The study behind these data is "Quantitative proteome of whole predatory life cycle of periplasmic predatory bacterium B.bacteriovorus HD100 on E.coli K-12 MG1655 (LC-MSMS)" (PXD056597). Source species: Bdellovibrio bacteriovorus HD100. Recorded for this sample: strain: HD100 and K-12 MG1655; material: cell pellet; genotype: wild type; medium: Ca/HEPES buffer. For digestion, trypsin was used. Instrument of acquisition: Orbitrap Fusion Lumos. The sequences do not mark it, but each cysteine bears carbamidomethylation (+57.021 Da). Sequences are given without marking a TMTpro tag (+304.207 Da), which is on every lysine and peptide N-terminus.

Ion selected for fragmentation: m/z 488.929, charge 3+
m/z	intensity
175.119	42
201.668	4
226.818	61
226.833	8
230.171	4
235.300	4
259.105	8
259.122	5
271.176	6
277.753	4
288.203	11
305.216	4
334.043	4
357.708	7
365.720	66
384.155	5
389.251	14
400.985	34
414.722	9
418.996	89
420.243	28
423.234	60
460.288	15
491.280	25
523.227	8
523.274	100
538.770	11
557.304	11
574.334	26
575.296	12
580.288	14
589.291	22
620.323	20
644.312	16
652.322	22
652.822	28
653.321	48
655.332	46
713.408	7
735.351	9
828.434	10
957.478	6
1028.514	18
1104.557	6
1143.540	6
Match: DAEDRNATIR
Conf.: 99%
PTMs: only the fixed ones
Formula: C53[13C]7H102N18[15N]2O22
Calculated mass: 1463.7653 Da
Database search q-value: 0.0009
From protein: Cyclic nucleotide-binding domain-containing protein (Bd3374, Q6MI06)
Position in protein: 265-274
Organism: Bdellovibrio bacteriovorus
Neutral mass: 1463.765 Da
Annotation:
175.119	42	y1
201.668	4	unassigned
226.818	61	unassigned
226.833	8	unassigned
230.171	4	unassigned
235.300	4	unassigned
259.105	8	unassigned
259.122	5	unassigned
271.176	6	y2-NH3
277.753	4	unassigned
288.203	11	y2
305.216	4	whole tag
334.043	4	unassigned
357.708	7	unassigned
365.720	66	y6++
384.155	5	unassigned
389.251	14	y3
400.985	34	unassigned
414.722	9	y7-NH3++
418.996	89	unassigned
420.243	28	b1
423.234	60	y7++
460.288	15	y4
491.280	25	b2
523.227	8	unassigned
523.274	100	y9++
538.770	11	b7++
557.304	11	y5-NH3
574.334	26	y5
575.296	12	unassigned
580.288	14	b8-H2O++
589.291	22	b8++
620.323	20	b3
644.312	16	unassigned
652.322	22	unassigned
652.822	28	unassigned
653.321	48	unassigned
655.332	46	unassigned
713.408	7	y6-NH3
735.351	9	b4
828.434	10	y7-NH3
957.478	6	y8-NH3
1028.514	18	y9-NH3
1104.557	6	unassigned
1143.540	6	unassigned